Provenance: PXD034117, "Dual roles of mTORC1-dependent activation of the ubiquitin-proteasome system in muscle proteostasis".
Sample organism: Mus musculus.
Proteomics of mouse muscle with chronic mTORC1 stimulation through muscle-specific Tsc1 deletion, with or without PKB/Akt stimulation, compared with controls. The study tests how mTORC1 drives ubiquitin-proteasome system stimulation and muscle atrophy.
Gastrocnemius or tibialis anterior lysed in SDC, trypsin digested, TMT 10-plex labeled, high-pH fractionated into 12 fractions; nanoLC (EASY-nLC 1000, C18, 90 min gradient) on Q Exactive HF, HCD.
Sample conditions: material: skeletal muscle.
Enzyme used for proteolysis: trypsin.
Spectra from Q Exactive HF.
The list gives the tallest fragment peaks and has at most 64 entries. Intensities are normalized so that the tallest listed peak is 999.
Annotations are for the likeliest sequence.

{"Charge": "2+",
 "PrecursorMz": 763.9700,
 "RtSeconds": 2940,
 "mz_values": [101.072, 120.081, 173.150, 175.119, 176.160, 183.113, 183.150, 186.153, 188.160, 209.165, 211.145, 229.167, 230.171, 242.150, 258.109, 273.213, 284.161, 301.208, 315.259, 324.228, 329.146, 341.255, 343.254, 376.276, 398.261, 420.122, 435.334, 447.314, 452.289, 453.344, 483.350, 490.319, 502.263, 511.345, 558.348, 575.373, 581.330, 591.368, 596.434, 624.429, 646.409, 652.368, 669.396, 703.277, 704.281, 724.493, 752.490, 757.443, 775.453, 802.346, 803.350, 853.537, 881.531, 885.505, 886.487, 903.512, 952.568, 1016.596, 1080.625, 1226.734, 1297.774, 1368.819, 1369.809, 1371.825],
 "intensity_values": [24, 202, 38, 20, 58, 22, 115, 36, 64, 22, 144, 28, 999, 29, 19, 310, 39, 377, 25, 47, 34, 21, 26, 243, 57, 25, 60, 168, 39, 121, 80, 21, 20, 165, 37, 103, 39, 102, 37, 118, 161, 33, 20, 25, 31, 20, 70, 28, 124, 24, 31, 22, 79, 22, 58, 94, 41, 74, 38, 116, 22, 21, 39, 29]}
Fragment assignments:
- 376.276: y1
- 447.314: y2
- 575.373: y3
- 646.409: y4
- 775.453: y5
- 903.512: y6
- 1016.596: y7
- 1226.734: y9
- 301.208: b1
- 398.261: b2
- 511.345: b3
- 624.429: b4
- 752.490: b5
- 881.531: b6
- 952.568: b7
- 1080.625: b8
- 558.348: y3-NH3
- 757.443: y5-H2O
- 885.505: y6-H2O
- 886.487: y6-NH3
- 273.213: a1
- 483.350: a3
- 596.434: a4
- 724.493: a5
- 853.537: a6
- 183.150: int(PL-CO)
- 211.145: int(PL)
- 242.150: int(LQ)
- 258.109: int(QE)
- 324.228: int(PLL)
- 329.146: int(QEA)
- 452.289: int(PLLQ)
- 581.330: int(PLLQE)
- 652.368: int(PLLQEA)
- 101.072: immonium Q
- 230.171: intact tag
Peptide call: (tmt)-APLLQEAQAK(tmt)
ID confidence: firm
Elemental formula: C63[13C]8H121N15[15N]2O19
Monoisotopic mass: 1525.9234 Da
Precursor error: +1.4 ppm
Backbone bonds with an ion: 9 of 9
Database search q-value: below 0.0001
Taxon: Mus musculus
Measured neutral mass: 1525.925 Da
Stretches of unproven order: none